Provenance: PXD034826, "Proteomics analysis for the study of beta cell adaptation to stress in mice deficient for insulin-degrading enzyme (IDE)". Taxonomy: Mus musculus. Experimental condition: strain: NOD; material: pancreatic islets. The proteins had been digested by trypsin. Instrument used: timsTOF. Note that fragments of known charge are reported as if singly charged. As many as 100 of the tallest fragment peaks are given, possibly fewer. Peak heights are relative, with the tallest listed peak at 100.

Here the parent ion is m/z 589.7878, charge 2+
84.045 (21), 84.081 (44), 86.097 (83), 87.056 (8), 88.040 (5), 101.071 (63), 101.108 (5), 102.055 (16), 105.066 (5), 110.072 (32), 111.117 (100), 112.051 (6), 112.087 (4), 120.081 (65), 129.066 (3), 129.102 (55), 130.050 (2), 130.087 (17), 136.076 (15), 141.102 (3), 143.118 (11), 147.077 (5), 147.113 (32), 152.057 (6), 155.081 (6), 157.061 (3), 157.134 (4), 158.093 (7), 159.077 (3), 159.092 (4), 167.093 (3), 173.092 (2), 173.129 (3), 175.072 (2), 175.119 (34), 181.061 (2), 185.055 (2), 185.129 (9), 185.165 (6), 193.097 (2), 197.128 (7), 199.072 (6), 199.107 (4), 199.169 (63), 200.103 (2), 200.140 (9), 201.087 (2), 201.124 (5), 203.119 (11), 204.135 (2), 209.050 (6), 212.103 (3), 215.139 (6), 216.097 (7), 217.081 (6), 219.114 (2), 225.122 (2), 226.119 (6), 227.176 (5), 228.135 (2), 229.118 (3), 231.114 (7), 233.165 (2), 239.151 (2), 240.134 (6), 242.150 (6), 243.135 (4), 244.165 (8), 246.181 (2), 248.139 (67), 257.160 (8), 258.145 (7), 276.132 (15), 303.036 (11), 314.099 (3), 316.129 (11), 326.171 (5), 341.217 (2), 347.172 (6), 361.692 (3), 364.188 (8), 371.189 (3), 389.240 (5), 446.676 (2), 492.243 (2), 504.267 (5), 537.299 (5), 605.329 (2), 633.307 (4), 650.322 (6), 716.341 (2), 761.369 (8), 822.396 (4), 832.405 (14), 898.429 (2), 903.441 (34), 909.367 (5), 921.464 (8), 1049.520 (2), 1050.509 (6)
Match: [+57.0215]-AFAAQEDLEK
Conf.: 0.85
Could also be: something else (0.15)
Elemental formula: C51H79N13O19
Intensity explained: 50%
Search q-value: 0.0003
From protein: Radixin (Rdx, P26043)
Position in protein: 449-458
Organism: Mus musculus
Marked peaks: 84.045 -> immonium E-H2O, 84.081 -> immonium K-NH3, 86.097 -> immonium L/I, 88.040 -> immonium D, 101.071 -> a1, 101.108 -> immonium K, 102.055 -> immonium E, 120.081 -> immonium F, 129.066 -> b1, 129.102 -> y1-H2O, 130.087 -> y1-NH3, 147.113 -> y1, 248.139 -> a2, 258.145 -> y2-H2O, 276.132 -> b2, 347.172 -> b3, 389.240 -> y3, 504.267 -> y4, 633.307 -> y5, 761.369 -> y6, 832.405 -> y7, 903.441 -> y8, 1050.509 -> y9